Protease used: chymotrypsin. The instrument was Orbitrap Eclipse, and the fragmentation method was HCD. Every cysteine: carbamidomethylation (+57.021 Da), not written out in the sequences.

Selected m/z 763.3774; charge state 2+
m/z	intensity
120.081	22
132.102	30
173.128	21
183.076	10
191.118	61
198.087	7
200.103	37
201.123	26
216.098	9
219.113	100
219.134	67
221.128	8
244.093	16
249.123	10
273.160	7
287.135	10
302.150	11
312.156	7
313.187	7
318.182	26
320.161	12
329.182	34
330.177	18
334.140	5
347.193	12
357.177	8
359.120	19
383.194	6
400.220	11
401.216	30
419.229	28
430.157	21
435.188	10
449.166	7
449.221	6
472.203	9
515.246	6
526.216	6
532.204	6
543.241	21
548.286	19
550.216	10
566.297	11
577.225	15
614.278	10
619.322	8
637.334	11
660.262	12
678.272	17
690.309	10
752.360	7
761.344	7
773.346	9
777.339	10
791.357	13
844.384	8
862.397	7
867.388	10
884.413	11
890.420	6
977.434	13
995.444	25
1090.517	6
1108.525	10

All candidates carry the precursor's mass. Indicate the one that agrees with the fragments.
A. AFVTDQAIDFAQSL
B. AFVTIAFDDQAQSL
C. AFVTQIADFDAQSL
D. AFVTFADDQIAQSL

Answer: D, AFVTFADDQIAQSL. Count of matched b and y ions: 7 for A, 7 for B, 7 for C and 12 for D.

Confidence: 0.99
Peak assignments: b(2) = 219.113, y(2) = 219.134, a(2) = 191.118, int AQ = 200.103, y(3)-H2O = 329.182, y(1) = 132.102, b(4)-H2O = 401.216, b(4) = 419.229, b(3) = 318.182, y(2)-H2O = 201.123, b(9) = 995.444, F immonium = 120.081, int ADDQ = 430.157, int DDQ = 359.120, b(5)-H2O = 548.286, int DQ = 244.093, b(9)-H2O = 977.434, y(3) = 347.193, int TFA = 320.161, b(5) = 566.297, b(6) = 637.334, y(4)-H2O = 400.220, int TFA-H2O = 302.150, int TF = 249.123, int TFAD = 435.188, b(10) = 1108.525, int AQS = 287.135, b(8) = 867.388, int DDQI = 472.203, int QS = 216.098, int DQI = 357.177, int TF-CO = 221.128, b(6)-H2O = 619.322, b(7) = 752.360, int FADD = 449.166, int QS-H2O = 198.087, int QIA = 313.187, b(10)-H2O = 1090.517, int FAD = 334.140